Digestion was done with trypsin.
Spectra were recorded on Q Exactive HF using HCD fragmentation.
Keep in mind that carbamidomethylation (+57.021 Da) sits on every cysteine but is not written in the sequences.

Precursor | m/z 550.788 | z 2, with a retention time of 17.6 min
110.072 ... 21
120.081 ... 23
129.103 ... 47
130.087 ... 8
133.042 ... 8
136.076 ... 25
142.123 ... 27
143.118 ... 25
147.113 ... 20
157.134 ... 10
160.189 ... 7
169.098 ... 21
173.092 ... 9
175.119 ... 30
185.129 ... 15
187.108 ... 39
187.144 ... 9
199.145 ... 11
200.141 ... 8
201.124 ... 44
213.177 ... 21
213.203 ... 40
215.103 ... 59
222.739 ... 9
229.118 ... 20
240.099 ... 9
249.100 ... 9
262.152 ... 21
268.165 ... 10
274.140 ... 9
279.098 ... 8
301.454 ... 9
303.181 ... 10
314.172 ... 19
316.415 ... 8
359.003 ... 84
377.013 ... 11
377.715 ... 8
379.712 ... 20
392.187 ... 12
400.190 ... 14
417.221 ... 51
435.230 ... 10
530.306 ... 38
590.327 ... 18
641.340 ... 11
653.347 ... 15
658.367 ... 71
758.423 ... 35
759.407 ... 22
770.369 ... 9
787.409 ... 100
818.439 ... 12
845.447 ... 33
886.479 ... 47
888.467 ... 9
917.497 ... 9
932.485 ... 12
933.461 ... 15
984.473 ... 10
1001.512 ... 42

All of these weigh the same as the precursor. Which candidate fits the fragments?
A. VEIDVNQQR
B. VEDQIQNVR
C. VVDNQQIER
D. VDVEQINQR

Candidate D. The matched b and y ions number 4 for A, 3 for B, 5 for C and 10 for D.

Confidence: confident
Annotation: y1 175.119 | a2 187.108 | int. VE-28 201.124 | b2 215.103 | int. VE 229.118 | y2 303.181 | b3 314.172 | y3-17 400.190 | y3 417.221 | y7-17(2+) 435.230 | y4 530.306 | y5-17 641.340 | y5 658.367 | y6 787.409 | y7 886.479 | y8-17 984.473 | y8 1001.512